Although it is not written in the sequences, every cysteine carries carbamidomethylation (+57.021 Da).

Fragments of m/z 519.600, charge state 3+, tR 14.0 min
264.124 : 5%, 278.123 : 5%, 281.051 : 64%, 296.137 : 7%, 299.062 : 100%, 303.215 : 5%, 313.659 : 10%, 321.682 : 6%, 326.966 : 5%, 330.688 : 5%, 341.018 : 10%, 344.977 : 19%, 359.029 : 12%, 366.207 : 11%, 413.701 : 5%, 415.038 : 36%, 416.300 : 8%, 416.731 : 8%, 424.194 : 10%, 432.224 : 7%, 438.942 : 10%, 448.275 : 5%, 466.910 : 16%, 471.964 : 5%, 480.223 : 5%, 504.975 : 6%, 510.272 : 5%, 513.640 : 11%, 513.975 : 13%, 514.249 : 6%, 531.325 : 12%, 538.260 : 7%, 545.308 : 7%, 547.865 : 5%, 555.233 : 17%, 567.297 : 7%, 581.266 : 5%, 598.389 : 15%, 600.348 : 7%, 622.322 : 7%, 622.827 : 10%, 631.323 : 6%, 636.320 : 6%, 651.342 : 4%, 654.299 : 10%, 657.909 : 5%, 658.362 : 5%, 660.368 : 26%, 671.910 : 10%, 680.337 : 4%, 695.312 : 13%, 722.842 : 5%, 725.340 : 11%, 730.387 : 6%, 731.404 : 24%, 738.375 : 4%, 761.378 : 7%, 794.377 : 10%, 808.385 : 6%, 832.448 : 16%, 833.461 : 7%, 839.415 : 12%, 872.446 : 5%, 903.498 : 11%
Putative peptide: SAHQMVATAEDLKR
P(correct): 99%
Bond coverage: 11 of 13
Organism: Myxococcus xanthus
Residues the ladder does not order: S1-A2, K13-R14
Annotated peaks: b5 2+ = 278.123 | b3 = 296.137 | y2 = 303.215 | y5-H2O 2+ = 321.682 | y5 2+ = 330.688 | y6 2+ = 366.207 | b8 2+ = 413.701 | y3 = 416.300 | y7 2+ = 416.731 | b4 = 424.194 | y12 3+ = 466.910 | y4 = 531.325 | b5 = 555.233 | y10 2+ = 567.297 | y11-H2O 2+ = 622.322 | y11-NH3 2+ = 622.827 | y11 2+ = 631.323 | b6 = 654.299 | y5 = 660.368 | b7 = 725.340 | y6 = 731.404 | b8-H2O = 808.385 | y7 = 832.448 | y8 = 903.498

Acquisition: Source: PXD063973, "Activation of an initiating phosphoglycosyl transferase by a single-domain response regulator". Species: Myxococcus xanthus DK 1622. Recorded for this sample: strain: DK1622 background; material: cells. The sample was digested using trypsin. The spectra come from Orbitrap Exploris 480, and fragmentation was by HCD.